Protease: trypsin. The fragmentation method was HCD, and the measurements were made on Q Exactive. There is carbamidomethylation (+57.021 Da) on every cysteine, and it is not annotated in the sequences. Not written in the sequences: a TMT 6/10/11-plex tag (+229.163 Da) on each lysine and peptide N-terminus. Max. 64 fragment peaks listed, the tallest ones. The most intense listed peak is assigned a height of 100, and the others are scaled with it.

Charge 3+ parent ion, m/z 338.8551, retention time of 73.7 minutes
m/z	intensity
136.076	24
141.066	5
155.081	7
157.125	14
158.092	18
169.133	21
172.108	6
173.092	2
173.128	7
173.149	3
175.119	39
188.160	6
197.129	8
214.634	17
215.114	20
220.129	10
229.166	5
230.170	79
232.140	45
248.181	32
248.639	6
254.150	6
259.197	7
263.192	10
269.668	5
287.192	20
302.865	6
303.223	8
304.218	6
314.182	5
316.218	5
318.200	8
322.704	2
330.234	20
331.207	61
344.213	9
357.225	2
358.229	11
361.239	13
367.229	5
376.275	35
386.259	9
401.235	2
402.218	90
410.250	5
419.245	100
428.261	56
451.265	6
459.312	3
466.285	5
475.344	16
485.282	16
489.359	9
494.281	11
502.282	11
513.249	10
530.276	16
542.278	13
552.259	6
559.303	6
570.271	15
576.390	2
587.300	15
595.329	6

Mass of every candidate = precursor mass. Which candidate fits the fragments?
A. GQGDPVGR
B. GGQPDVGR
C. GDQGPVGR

The answer is C. In terms of matched b and y ions, the counts are 7 for A, 5 for B and 10 for C.

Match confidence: 0.99
Ions assigned: 155.081 internal GP | 158.092 y1-NH3 | 169.133 internal PV-CO | 175.119 y1 | 197.129 internal PV | 214.634 y4^2 | 215.114 y2-NH3 | 230.170 intact tag | 232.140 y2 | 254.150 internal GPV | 259.197 a1 | 287.192 b1 | 314.182 y3-NH3 | 331.207 y3 | 402.218 b2 | 410.250 y4-H2O | 428.261 y4 | 485.282 y5 | 502.282 a3 | 513.249 b3-NH3 | 530.276 b3 | 559.303 a4 | 570.271 b4-NH3 | 587.300 b4